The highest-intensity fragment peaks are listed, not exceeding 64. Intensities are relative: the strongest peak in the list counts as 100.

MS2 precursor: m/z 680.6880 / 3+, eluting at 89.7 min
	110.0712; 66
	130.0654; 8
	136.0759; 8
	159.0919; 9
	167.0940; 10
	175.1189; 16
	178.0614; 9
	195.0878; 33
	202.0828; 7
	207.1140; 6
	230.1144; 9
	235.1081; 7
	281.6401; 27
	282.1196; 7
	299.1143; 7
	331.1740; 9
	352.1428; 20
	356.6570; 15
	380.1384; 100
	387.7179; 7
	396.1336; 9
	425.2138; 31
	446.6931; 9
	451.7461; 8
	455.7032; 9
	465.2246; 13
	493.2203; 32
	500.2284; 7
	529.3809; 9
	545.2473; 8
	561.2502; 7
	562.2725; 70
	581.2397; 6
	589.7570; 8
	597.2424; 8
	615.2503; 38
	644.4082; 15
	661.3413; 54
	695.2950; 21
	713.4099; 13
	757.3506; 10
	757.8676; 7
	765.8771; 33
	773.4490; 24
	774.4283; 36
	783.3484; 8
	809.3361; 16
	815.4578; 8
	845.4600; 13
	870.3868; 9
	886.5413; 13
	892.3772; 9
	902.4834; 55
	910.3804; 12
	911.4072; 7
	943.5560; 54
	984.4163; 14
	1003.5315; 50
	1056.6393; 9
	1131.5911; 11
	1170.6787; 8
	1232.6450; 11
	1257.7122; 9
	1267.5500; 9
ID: GHSFADPASNLGLEDIIRK
Posterior probability: 99%
Modifications: none
Elemental formula: C89H142N26O29
Calculated monoisotopic mass: 2039.0436 Da
Backbone bonds with an ion: 13 of 18
Measured neutral mass: 2039.042 Da
Residues the ladder does not order: G1-H2, F4-A5, I16-K19
Matched peaks:
| m/z | ion |
|---|---|
| 110.0712 | Imm-H |
| 943.5560 | y8 |
| 615.2503 | b6 |
| 195.0878 | b2 |
| 773.4490 | y6 |
| 356.6570 | b7(2+) |
| 644.4082 | y5 |
| 984.4163 | b10 |
| 713.4099 | y13(2+) |
| 886.5413 | y7 |
| 167.0940 | a2 |
| 1056.6393 | y9 |
| 870.3868 | b9 |
| 1257.7122 | y11 |
| 529.3809 | y4 |
| 597.2424 | b6-H2O |
| 783.3484 | b8 |
| 1170.6787 | y10 |
| 282.1196 | b3 |
| 500.2284 | b5 |

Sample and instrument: The proteins were cleaved with trypsin. Ions fragmented via HCD.